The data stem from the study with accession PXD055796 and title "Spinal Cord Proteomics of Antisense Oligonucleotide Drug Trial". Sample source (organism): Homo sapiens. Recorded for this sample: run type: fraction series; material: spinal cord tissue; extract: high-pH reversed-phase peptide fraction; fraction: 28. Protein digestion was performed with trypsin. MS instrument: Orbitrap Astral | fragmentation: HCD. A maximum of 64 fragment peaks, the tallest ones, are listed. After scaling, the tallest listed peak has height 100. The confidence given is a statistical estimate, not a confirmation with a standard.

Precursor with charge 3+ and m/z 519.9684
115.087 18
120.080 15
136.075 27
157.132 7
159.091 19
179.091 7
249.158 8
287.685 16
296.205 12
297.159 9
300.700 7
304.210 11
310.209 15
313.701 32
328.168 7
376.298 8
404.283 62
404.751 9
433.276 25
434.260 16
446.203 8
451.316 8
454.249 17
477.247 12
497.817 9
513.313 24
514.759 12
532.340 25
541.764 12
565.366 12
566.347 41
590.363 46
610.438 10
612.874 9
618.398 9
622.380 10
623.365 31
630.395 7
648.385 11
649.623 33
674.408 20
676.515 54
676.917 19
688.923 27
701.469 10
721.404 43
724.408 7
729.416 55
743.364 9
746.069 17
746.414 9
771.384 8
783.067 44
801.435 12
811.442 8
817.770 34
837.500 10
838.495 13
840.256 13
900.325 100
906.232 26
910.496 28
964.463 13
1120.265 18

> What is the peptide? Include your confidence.
[+304.2071]-VWMLTGDK[+304.2071]
Estimated confidence: near certain, 99%
Runners-up: none

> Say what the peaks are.
immonium W 159.091; b_1 404.283; y_1 451.316; y_2 566.347; b_2 590.363; y_3 623.365; b_3 721.404; y_4 724.408; y_5 837.500

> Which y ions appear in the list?
y1, y2, y3, y4 and y5.

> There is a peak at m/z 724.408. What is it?
The ion y_4 accounts for m/z 724.408: the last 4 residues (TGDK), charge 1+.

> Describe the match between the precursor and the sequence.
Error in ppm: -3.1 (calculated m/z 519.9700).

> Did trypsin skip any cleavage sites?
None were missed.